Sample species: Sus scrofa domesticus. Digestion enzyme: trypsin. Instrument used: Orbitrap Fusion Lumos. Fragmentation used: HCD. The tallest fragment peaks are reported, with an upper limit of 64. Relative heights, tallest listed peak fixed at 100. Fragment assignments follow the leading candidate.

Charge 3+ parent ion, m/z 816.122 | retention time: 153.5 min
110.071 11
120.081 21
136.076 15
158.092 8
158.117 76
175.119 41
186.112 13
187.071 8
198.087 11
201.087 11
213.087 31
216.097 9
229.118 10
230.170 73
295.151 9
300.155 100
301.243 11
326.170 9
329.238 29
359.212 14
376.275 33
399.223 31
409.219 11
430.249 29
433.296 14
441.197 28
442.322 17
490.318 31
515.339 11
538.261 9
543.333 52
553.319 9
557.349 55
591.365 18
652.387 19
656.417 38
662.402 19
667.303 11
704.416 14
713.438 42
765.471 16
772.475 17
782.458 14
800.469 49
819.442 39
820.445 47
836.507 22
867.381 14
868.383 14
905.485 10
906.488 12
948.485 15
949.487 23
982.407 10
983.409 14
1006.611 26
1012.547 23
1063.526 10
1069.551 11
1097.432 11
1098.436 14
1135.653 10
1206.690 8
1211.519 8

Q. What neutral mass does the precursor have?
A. Neutral mass = 3 × (m/z − 1.00728) = 2445.344 Da.

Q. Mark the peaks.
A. 175.119 -> y1 +R, 553.319 -> y4 +QLH, 652.387 -> y5 +V, 765.471 -> y6 +L, 836.507 -> y7 +A, 1006.611 -> y9 +GL, 1135.653 -> y10 +E, 1206.690 -> y11 +A, 359.212 -> b1 +[TMT6plex]-E, 430.249 -> b2 +A, 543.333 -> b3 +L, 656.417 -> b4 +L, 713.438 -> b5 +G, 800.469 -> b6 +S, 1012.547 -> b8 +PD, 158.092 -> y1-NH3, 295.151 -> y2-NH3, 782.458 -> b6-H2O, 515.339 -> a3, 772.475 -> a6, 300.155 -> internal LDA, 326.170 -> internal PDL, 441.197 -> internal PDLD, 110.071 -> immonium H, 230.170 -> intact tag

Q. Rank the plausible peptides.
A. [TMT6plex]-EALLGSPDLDAEGLALVQLHR [0.99]
Further peaks fit a co-eluting peptide: [TMT6plex]-VIDFDENTALDDAEEESFR (3+), giving 409.219 -> y3, 442.322 -> b2, 538.261 -> y4, 557.349 -> b3, 667.303 -> y5, 704.416 -> b4, 819.442 -> b5, 867.381 -> y7, 948.485 -> b6, 982.407 -> y8, 1097.432 -> y9